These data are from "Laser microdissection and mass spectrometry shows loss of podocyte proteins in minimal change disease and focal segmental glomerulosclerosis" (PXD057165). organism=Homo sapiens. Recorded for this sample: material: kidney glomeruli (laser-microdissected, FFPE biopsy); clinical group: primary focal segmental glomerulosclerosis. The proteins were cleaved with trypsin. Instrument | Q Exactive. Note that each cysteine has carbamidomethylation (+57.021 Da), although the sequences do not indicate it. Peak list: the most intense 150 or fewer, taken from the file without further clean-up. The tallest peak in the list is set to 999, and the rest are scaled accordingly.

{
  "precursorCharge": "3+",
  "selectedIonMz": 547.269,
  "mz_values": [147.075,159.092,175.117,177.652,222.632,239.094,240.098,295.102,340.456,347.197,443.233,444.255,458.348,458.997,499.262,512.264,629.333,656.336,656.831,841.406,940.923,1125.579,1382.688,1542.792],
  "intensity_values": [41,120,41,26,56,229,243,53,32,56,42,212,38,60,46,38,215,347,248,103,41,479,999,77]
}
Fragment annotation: imm(W) (159.092); y1 (175.117); y4 2+ (222.632); b2-H2O (240.098); y3 (347.197); y4 (444.255); y9 2+ (499.262); y6 (629.333); y11 2+ (656.336); y8 (841.406); y10 (1125.579); y12 (1382.688)
Top hit: EQAWQRPDGQPATR (0.99)
PTMs: none | Explained intensity: 76% | Bond coverage: 9 of 13 | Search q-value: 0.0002 | Source protein: Basement membrane-specific heparan sulfate proteoglycan core protein (HSPG2, P98160) | Order not shown by the fragments: E1-Q2, P7-D8, G9-Q10, A12-T13